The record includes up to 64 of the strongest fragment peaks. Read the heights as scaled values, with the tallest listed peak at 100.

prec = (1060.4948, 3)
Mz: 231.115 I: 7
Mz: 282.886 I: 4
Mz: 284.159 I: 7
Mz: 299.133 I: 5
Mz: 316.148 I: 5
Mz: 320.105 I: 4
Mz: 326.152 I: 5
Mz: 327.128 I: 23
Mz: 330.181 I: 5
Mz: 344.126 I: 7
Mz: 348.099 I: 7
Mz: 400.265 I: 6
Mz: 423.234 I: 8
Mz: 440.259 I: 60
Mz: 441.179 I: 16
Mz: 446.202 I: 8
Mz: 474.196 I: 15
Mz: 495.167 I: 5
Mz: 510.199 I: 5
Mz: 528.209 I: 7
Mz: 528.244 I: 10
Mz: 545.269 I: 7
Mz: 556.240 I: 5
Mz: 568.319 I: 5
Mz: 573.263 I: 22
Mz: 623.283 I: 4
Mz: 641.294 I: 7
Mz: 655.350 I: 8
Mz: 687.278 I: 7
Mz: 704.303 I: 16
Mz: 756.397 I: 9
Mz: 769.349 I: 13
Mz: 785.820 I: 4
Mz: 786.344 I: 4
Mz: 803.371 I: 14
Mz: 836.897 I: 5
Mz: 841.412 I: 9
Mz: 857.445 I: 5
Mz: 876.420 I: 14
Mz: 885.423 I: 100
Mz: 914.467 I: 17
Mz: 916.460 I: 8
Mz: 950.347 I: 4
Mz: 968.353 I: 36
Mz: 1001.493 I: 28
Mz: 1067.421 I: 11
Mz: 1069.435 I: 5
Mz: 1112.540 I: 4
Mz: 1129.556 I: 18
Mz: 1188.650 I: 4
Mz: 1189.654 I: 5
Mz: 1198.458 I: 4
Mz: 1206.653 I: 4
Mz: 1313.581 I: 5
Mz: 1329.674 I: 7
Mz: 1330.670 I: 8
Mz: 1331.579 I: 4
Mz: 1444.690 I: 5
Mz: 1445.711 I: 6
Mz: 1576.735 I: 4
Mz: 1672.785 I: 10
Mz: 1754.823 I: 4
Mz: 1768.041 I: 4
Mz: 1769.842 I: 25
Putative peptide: C(+39.99)GFFPDNFVMVIPPMDSLQSGTTSQPPAR (moderate)
Observed mass: 3178.463 Da
Matched peaks: 440.259 [y(4)], 568.319 [y(5)], 655.350 [y(6)], 756.397 [y(7)], 857.445 [y(8)], 914.467 [y(9)], 1001.493 [y(10)], 1129.556 [y(11)], 1329.674 [y(13)], 1444.690 [y(14)], 1672.785 [y(16)], 836.897 [y(16)(2+)], 1769.842 [y(17)], 885.423 [y(17)(2+)], 348.099 [b(3)], 495.167 [b(4)], 968.353 [b(8)], 1067.421 [b(9)], 1198.458 [b(10)], 423.234 [y(4)-NH3], 1112.540 [y(11)-NH3], 876.420 [y(17)-H2O(2+)], 950.347 [b(8)-H2O], 320.105 [a(3)], 231.115 [int(VM)], 316.148 [int(DSL)], 326.152 [int(PPM)], 327.128 [int(PDN)], 330.181 [int(VMV)], 344.126 [int(PMD)], 441.179 [int(PPMD)], 474.196 [int(FPDN)], 528.209 [int(PPMDS)], 573.263 [int(PDNFV)], 641.294 [int(PPMDSL)], 704.303 [int(PDNFVM)], 1330.670 [y(13)+i]

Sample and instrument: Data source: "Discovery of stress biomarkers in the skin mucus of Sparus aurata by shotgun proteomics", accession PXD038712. The analysed material came from Sparus aurata. Experimental condition: material: skin mucus; treatment: hypoxia. The peptides come from proteins digested with trypsin. Analysis was carried out on Q Exactive.